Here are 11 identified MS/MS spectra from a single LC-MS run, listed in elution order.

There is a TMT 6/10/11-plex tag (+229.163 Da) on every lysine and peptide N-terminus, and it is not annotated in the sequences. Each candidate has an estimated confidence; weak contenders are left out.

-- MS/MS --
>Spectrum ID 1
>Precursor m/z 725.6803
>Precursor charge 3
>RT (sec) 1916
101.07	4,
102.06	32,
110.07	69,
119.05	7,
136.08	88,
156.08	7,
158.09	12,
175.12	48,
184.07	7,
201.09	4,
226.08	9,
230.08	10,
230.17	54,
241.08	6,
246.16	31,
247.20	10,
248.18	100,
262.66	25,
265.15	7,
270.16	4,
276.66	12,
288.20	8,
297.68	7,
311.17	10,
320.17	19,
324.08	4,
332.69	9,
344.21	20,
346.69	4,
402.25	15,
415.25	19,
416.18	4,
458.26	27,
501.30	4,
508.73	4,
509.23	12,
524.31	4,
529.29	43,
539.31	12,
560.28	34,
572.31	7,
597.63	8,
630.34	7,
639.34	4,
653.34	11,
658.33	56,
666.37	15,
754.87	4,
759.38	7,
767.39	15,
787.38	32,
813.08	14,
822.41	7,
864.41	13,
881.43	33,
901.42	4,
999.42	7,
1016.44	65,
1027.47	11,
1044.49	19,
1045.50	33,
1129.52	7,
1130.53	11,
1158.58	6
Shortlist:
1. NNAEENDLYNNNHNLR picked at isotope +2: high
Molecular formula: C86[13C]4H138N29[15N]O33
Protein: GPN-loop GTPase 3 (PF3D7_1349800, Q8IDK1)
Order not fixed by the main ion series: none
Peaks accounted for: {"102.06": "E immonium", "110.07": "H immonium", "136.08": "Y immonium", "158.09": "y1-NH3+", "175.12": "y1+", "201.09": "internal AE", "230.08": "internal ND", "230.17": "cleaved tag", "270.16": "y4++", "288.20": "y2+", "344.21": "b1+", "402.25": "y3+", "458.26": "b2+", "501.30": "a3+", "529.29": "b3+", "539.31": "y4+", "630.34": "a4+", "653.34": "y5+", "658.33": "b4+", "759.38": "a5+", "767.39": "y6+", "787.38": "b5+", "864.41": "y7-NH3+", "881.43": "y7+", "901.42": "b6+", "999.42": "b7-NH3+", "1016.44": "b7+", "1027.47": "y8-NH3+", "1044.49": "y8+", "1045.50": "y8+ 13C", "1129.52": "b8+", "1130.53": "b8+ 13C"}

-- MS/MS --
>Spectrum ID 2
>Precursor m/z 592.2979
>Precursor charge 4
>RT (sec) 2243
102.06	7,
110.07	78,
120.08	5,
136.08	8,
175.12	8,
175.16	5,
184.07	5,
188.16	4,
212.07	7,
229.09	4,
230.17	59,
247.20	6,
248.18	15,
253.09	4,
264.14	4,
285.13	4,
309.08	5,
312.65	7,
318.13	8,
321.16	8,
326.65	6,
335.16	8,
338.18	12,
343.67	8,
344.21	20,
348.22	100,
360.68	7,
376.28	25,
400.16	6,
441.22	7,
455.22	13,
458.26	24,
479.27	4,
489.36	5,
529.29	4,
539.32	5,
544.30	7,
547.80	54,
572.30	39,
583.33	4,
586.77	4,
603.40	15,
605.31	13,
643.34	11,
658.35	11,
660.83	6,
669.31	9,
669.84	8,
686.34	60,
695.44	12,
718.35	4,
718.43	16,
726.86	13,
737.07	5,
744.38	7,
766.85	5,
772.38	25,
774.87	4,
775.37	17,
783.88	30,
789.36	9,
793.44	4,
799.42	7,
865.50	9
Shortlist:
1. NNNNINNEDHFDYRK picked at isotope +1: high
Molecular formula: C95[13C]8H155N29[15N]2O33
Protein: Uncharacterized protein (PF3D7_1241200, Q8I517)
Order not fixed by the main ion series: F11-D12, Y13-R14
Peaks accounted for: {"102.06": "E immonium", "110.07": "H immonium", "120.08": "F immonium", "136.08": "Y immonium", "229.09": "internal NN", "230.17": "cleaved tag", "253.09": "internal DH", "285.13": "internal HF", "344.21": "b1+", "348.22": "y3++", "376.28": "y1+", "400.16": "internal DHF", "441.22": "b2-NH3+", "458.26": "b2+", "479.27": "y5++", "544.30": "a3+", "547.80": "y6++", "572.30": "b3+", "605.31": "y7++", "658.35": "a4+", "660.83": "y8-H2O++", "669.31": "b4-NH3+", "669.84": "y8++", "686.34": "b4+", "695.44": "y3+", "718.35": "y9-NH3++", "726.86": "y9++", "774.87": "y10-H2O++", "775.37": "y10-NH3++", "783.88": "y10++", "793.44": "y4-NH3+", "799.42": "b5+"}

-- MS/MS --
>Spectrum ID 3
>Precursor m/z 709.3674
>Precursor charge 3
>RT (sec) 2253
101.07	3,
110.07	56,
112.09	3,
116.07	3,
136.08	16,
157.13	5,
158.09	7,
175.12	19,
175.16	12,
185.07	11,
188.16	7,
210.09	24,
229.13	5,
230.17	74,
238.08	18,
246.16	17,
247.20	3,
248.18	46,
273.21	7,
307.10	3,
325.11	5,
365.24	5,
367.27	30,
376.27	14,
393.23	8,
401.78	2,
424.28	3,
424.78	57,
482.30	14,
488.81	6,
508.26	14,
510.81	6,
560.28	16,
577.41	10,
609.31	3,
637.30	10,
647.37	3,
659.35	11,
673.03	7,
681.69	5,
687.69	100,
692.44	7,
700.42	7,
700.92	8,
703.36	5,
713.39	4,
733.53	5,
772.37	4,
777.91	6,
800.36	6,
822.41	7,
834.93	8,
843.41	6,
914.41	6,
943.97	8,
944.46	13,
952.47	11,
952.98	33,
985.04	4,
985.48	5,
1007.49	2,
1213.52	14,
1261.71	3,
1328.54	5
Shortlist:
1. YDEYNTM[Oxidation]N[Deamidated]DKK picked at isotope +1: fairly high
Molecular formula: C84[13C]12H148N17[15N]3O31S
Protein: Vacuolar protein sorting-associated protein 9, putative (PF3D7_0815800, Q8IAZ5)
Order not fixed by the main ion series: T6-M7
Peaks accounted for: {"136.08": "Y immonium", "230.17": "cleaved tag", "365.24": "a1+", "367.27": "y2++", "376.27": "y1+", "393.23": "b1+", "424.78": "y3++", "482.30": "y4++", "508.26": "b2+", "609.31": "a3+", "637.30": "b3+", "687.69": "prec-CH4SO+++", "703.36": "prec-NH3+++", "733.53": "y2+", "772.37": "a4+", "800.36": "b4+", "914.41": "b5+", "1213.52": "b8-CH4SO+", "1261.71": "y7-CH4SO+", "1328.54": "b9-CH4SO+"}

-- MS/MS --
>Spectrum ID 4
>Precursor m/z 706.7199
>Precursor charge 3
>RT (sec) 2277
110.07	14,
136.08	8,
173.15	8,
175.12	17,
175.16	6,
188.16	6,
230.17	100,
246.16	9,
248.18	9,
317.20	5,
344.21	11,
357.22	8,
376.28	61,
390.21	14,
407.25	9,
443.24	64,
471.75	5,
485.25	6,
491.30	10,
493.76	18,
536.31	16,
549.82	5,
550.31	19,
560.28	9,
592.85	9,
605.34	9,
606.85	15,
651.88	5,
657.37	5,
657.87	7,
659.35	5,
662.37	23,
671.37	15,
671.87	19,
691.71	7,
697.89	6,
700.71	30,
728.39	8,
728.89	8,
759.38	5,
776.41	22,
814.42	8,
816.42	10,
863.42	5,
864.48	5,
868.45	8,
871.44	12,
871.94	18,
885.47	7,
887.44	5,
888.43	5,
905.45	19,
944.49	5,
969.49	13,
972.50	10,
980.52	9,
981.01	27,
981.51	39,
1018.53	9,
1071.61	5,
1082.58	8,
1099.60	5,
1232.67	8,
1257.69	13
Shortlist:
1. NVNRGDTIIENGNDK picked at isotope +1: high
Molecular formula: C82[13C]8H151N25[15N]2O31
Protein: Uncharacterized protein (PF3D7_1014900, Q8IJP6)
Order not fixed by the main ion series: V2-R4, G5-D6
Peaks accounted for: {"230.17": "cleaved tag", "246.16": "y2++", "344.21": "b1+", "357.22": "b4++", "376.28": "y1+", "443.24": "b6++", "485.25": "b7-NH3++", "491.30": "y2+", "493.76": "b7++", "550.31": "b8++", "605.34": "y3+", "606.85": "b9++", "662.37": "y4+", "671.37": "b10++", "671.87": "b10++ 13C", "700.71": "prec-NH3+++", "728.39": "b11++", "728.89": "b11++ 13C", "759.38": "y5-NH3+", "776.41": "y5+", "868.45": "b6-NH3+", "871.44": "b14++", "871.94": "b14++ 13C", "885.47": "b6+", "887.44": "y6-H2O+", "888.43": "y6-NH3+", "905.45": "y6+", "969.49": "b7-NH3+", "1018.53": "y7+", "1071.61": "a8+", "1082.58": "b8-NH3+", "1099.60": "b8+", "1232.67": "y9+"}

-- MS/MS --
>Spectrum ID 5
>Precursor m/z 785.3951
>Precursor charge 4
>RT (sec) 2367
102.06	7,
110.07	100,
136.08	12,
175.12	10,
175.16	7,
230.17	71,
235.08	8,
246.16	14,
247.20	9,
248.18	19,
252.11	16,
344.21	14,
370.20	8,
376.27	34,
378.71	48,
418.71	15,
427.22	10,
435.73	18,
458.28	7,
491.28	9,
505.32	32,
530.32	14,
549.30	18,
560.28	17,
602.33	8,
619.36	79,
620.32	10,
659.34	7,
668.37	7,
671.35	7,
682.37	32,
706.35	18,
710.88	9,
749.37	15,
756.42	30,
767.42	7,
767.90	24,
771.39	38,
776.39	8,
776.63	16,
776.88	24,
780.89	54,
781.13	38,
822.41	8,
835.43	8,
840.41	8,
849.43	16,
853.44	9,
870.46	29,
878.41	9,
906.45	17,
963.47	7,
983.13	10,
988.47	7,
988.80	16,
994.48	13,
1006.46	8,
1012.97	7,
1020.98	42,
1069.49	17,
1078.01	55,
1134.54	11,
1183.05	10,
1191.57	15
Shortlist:
1. NFEEEQKGNYNNDNINHNEK picked at isotope +1: high
Molecular formula: C125[13C]12H208N35[15N]3O46
Protein: 1-phosphatidylinositol 4-kinase (PF3D7_0509800, Q8I406)
Order not fixed by the main ion series: none
Peaks accounted for: {"102.06": "E immonium", "110.07": "H immonium", "136.08": "Y immonium", "230.17": "cleaved tag", "252.11": "internal NH", "344.21": "b1+", "370.20": "y4-NH3++", "376.27": "y1+", "378.71": "y4++", "427.22": "y5-NH3++", "435.73": "y5++", "491.28": "b2+", "505.32": "y2+", "549.30": "y7++", "602.33": "y3-NH3+", "619.36": "y3+", "620.32": "b3+", "682.37": "b7++", "710.88": "b8++", "749.37": "b4+", "756.42": "y4+", "767.90": "b9++", "780.89": "prec-NH3++++", "781.13": "prec-NH3++++ 13C", "840.41": "b17+++", "849.43": "b10++", "853.44": "y5-NH3+", "870.46": "y5+", "878.41": "b5+", "906.45": "b11++", "963.47": "b12++", "1006.46": "b6+", "1020.98": "b13++", "1069.49": "b14-NH3++", "1078.01": "b14++", "1134.54": "b15++", "1183.05": "b16-NH3++", "1191.57": "b16++"}

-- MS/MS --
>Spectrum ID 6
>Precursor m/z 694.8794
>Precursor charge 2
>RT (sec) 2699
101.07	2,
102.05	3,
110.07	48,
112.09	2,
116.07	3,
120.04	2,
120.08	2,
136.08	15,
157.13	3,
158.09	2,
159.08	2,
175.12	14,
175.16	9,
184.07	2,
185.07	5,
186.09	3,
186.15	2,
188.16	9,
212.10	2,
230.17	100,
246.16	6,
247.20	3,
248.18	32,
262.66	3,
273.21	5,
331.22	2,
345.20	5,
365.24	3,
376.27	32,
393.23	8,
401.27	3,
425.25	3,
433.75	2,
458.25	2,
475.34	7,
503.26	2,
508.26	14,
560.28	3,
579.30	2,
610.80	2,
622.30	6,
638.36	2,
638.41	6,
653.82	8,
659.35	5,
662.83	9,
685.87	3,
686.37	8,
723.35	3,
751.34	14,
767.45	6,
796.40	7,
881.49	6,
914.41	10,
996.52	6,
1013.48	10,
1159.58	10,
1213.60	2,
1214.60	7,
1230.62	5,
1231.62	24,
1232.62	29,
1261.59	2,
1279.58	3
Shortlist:
1. YDNEYVK: high
Molecular formula: C58[13C]8H99N11[15N]2O19
Protein: ubiquitinyl hydrolase 1 (PF3D7_1408700, Q8IM09)
Order not fixed by the main ion series: none
Peaks accounted for: {"102.05": "E immonium", "136.08": "Y immonium", "230.17": "cleaved tag", "365.24": "a1+", "376.27": "y1+", "393.23": "b1+", "475.34": "y2+", "508.26": "b2+", "622.30": "b3+", "638.41": "y3+", "685.87": "prec-H2O++", "686.37": "prec-NH3++", "723.35": "a4+", "751.34": "b4+", "767.45": "y4+", "881.49": "y5+", "914.41": "b5+", "996.52": "y6+", "1013.48": "b6+"}

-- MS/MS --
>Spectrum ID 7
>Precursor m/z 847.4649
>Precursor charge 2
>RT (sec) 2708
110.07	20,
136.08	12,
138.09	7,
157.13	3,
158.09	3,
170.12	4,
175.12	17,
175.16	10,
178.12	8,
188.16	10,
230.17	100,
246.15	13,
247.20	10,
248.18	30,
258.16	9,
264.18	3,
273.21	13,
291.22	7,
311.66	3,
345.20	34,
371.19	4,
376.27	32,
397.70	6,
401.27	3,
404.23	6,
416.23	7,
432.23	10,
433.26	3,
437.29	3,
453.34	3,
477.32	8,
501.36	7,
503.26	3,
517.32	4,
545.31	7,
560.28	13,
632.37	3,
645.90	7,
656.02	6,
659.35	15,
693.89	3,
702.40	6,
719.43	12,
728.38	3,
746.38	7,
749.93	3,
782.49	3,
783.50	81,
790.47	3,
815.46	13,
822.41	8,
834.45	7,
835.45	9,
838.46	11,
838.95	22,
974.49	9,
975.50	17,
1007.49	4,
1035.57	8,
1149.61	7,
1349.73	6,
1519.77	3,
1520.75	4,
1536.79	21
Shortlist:
1. DSINSIDQNTK picked at isotope +1: high
Molecular formula: C65[13C]8H123N17[15N]2O26
Protein: AP-3 complex subunit delta, putative (PF3D7_0808100, C0H4T0)
Order not fixed by the main ion series: Q8-N9
Peaks accounted for: {"230.17": "cleaved tag", "345.20": "b1+", "376.27": "y1+", "404.23": "a2+", "432.23": "b2+", "477.32": "y2+", "517.32": "a3+", "545.31": "b3+", "659.35": "b4+", "702.40": "y4-NH3+", "719.43": "y4+", "728.38": "b5-H2O+", "746.38": "b5+", "834.45": "y5+", "835.45": "y5+ 13C", "974.49": "b7+", "975.50": "b7+ 13C"}

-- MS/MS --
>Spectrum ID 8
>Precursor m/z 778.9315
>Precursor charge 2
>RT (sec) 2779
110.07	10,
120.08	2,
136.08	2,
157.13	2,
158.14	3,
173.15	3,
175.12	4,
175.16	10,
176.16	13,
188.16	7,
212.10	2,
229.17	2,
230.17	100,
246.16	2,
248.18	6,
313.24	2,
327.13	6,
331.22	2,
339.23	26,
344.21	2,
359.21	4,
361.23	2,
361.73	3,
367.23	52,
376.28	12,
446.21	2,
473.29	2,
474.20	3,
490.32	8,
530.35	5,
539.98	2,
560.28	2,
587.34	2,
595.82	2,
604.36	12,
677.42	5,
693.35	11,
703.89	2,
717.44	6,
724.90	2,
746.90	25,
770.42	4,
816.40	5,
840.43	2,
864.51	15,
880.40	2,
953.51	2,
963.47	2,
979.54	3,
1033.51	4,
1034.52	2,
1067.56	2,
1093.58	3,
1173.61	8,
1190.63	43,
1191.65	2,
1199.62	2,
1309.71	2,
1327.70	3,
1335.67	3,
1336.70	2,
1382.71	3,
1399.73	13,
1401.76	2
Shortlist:
1. HPNDFLNNK: high
Molecular formula: C64[13C]8H111N17[15N]2O19
Protein: High molecular weight rhoptry protein 2 (RhopH2, Q8I060)
Order not fixed by the main ion series: none
Peaks accounted for: {"110.07": "H immonium", "120.08": "F immonium", "212.10": "internal PN", "230.17": "cleaved tag", "327.13": "internal PND", "339.23": "a1+", "367.23": "b1+", "376.28": "y1+", "473.29": "y2-NH3+", "474.20": "internal PNDF", "490.32": "y2+", "587.34": "y3-NH3+", "595.82": "y8++", "604.36": "y3+", "693.35": "b4+", "717.44": "y4+", "770.42": "prec-NH3++", "864.51": "y5+", "979.54": "y6+", "1093.58": "y7+", "1173.61": "y8-NH3+", "1190.63": "y8+"}

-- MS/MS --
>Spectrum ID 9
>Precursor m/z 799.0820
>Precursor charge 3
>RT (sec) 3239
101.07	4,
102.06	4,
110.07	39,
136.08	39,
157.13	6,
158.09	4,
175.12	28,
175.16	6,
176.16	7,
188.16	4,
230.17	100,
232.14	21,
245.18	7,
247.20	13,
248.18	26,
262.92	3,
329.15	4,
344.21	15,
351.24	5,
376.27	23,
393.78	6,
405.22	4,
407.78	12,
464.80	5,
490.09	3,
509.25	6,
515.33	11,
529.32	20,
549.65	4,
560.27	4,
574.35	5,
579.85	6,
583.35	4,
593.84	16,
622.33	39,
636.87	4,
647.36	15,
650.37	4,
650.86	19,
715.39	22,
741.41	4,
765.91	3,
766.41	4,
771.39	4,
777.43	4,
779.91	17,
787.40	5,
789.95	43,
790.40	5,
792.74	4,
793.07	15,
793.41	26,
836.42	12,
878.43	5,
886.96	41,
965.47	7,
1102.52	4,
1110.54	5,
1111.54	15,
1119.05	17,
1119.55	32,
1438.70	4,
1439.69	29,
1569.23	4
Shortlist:
1. NKLNEENEEVDIYNGR picked at isotope +1: high
Molecular formula: C96[13C]8H166N26[15N]2O36
Protein: AP2 domain transcription factor AP2-O5, putative (PF3D7_1449500, Q8IKY0)
Order not fixed by the main ion series: V10-D11, Y13-N14
Peaks accounted for: {"102.06": "E immonium", "136.08": "Y immonium", "158.09": "y1-NH3+", "175.12": "y1+", "230.17": "cleaved tag", "232.14": "y2+", "329.15": "y3-NH3+", "344.21": "b1+", "351.24": "b2++", "407.78": "b3++", "464.80": "b4++", "509.25": "y4+", "529.32": "b5++", "593.84": "b6++", "622.33": "y5+", "650.86": "b7++", "715.39": "b8++", "771.39": "b9-NH3++", "779.91": "b9++", "792.74": "prec-H2O+++", "793.07": "prec-NH3+++", "793.41": "prec-NH3+++ 13C", "836.42": "y7+", "878.43": "b11-NH3++", "886.96": "b11++", "965.47": "y8+"}

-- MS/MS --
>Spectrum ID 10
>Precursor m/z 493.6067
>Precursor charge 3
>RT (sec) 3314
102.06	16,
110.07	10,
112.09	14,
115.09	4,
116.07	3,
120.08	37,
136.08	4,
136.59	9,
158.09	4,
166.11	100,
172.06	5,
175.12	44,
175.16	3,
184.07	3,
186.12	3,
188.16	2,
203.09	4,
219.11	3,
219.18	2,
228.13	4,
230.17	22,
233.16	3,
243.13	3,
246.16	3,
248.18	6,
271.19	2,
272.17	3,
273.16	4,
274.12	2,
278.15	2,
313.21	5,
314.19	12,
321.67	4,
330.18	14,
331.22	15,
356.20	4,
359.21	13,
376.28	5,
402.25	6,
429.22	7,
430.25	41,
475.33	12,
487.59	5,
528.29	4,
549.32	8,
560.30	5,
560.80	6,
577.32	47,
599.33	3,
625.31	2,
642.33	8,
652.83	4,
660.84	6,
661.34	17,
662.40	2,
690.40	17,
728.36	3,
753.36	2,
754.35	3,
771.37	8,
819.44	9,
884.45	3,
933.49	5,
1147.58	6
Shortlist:
1. EAFLENVDRR picked at isotope +1: high
Molecular formula: C61[13C]4H105N18[15N]O20
Protein: Uncharacterized protein (PF3D7_1451200, Q8IKW4)
Order not fixed by the main ion series: V7-D8
Peaks accounted for: {"102.06": "E immonium", "112.09": "R-NH3 immonium", "120.08": "F immonium", "158.09": "y1-NH3+", "166.11": "y2++", "175.12": "y1+", "219.11": "internal AF", "230.17": "cleaved tag", "243.13": "internal LE", "273.16": "y4++", "313.21": "y2-H2O+", "314.19": "y2-NH3+", "321.67": "y5-NH3++", "330.18": "y5++", "331.22": "y2+", "359.21": "b1+", "402.25": "a2+", "429.22": "y3-NH3+", "430.25": "b2+", "487.59": "prec-NH3+++", "528.29": "y4-NH3+", "549.32": "a3+", "560.30": "y9++", "560.80": "y9++ 13C", "577.32": "b3+", "642.33": "y5-NH3+", "662.40": "a4+", "690.40": "b4+", "771.37": "y6-NH3+", "819.44": "b5+", "884.45": "y7-NH3+", "933.49": "b6+", "1147.58": "b8+"}

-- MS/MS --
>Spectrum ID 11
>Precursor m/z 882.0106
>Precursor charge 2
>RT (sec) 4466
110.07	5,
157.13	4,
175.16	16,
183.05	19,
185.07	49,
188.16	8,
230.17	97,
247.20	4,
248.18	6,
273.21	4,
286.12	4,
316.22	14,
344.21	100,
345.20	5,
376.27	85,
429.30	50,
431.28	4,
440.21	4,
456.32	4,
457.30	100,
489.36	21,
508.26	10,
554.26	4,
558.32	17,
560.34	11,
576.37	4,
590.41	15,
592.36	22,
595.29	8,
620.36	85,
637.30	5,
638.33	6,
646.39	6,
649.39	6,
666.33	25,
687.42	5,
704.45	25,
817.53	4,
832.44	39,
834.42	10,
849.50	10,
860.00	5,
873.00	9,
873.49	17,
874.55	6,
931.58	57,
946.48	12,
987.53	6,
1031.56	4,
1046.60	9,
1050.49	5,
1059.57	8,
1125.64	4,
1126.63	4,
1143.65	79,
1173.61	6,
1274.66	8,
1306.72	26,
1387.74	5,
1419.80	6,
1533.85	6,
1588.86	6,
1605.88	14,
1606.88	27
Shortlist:
1. NIYPDGGINTIK: high
Molecular formula: C74[13C]8H133N17[15N]2O23
Protein: Allantoicase domain-containing protein (PF3D7_0729100, C0H4Q1)
Order not fixed by the main ion series: none
Peaks accounted for: {"230.17": "cleaved tag", "316.22": "a1+", "344.21": "b1+", "376.27": "y1+", "429.30": "a2+", "440.21": "internal PDGGI", "457.30": "b2+", "489.36": "y2+", "554.26": "internal PDGGIN", "590.41": "y3+", "592.36": "a3+", "620.36": "b3+", "687.42": "y4-NH3+", "704.45": "y4+", "817.53": "y5+", "832.44": "b5+", "873.00": "prec-H2O++", "873.49": "prec-NH3++", "874.55": "y6+", "931.58": "y7+", "946.48": "b7+", "1031.56": "a8+", "1046.60": "y8+", "1059.57": "b8+", "1125.64": "y9-H2O+", "1126.63": "y9-NH3+", "1143.65": "y9+", "1173.61": "b9+", "1274.66": "b10+", "1306.72": "y10+", "1387.74": "b11+", "1419.80": "y11+"}

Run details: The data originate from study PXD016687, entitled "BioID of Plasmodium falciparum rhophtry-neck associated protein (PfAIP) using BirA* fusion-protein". The sample comes from Plasmodium falciparum. The study characterises the rhoptry protein ARO and its interacting protein AIP in Plasmodium falciparum and their role in red blood cell invasion. Proximity biotinylation (DiQ-BioID) was used: parasites expressing PfAIP-2xFKBP-GFP and a mCherry-FRB-BirA* ligase were split into rapalog-treated and untreated cultures, biotinylated proteins were enriched and compared by TMT labelling. Sample details: material: schizont-infected erythrocytes; genotype: PfAIP-2xFKBP-GFP with mCherry-FRB-BirA* ligase; extract: streptavidin enrichment of biotinylated proteins; method: TMT labelling, nanoLC-MS/MS Q Exactive Plus, positive DDA; mixed samples: rapalog-treated and untreated. The enzyme used for digestion was trypsin.